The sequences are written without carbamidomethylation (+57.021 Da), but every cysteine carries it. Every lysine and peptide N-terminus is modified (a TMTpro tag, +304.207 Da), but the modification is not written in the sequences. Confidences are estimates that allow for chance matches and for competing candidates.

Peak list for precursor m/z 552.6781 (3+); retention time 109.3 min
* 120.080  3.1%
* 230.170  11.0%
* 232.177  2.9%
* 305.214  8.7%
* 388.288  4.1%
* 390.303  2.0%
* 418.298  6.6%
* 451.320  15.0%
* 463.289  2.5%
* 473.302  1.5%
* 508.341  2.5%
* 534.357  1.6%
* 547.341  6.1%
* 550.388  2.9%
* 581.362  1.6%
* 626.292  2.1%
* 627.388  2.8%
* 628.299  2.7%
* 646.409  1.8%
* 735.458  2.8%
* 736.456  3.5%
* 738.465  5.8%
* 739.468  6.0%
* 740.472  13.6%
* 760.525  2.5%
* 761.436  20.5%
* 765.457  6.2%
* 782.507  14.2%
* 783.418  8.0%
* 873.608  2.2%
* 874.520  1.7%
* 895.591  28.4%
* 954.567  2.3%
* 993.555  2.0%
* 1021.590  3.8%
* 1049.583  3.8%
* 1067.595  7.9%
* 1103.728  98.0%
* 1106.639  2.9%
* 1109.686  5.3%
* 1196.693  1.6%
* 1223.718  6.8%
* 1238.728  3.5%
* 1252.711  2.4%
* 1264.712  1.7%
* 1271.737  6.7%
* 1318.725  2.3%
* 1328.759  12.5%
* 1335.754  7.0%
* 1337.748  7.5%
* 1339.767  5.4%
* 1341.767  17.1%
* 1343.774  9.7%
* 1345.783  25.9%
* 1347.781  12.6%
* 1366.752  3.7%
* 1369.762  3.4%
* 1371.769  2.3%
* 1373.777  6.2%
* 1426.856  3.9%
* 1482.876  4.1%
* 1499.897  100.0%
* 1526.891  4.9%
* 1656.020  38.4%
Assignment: LEVDIPLVK with a sodium ion in place of a proton (+21.982 Da); the site is not settled
ID confidence: possible, 40%
Marked peaks: 451.320 y(1), 550.388 y(2), 760.525 y(4), 873.608 y(5), 1109.686 y(7), 1238.728 y(8), 418.298 b(1), 547.341 b(2), 646.409 b(3), 783.418 b(4), 993.555 b(6), 1106.639 b(7), 390.303 a(1), 1656.020 prec, 305.214 tag ion

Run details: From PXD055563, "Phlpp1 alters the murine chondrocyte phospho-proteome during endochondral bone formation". The sample is from Mus musculus. Recorded for this sample: material: chondrocytes; extract: total protein (unenriched); fraction: 10. The enzyme used for digestion was trypsin. Instrument of acquisition: Orbitrap Fusion Lumos.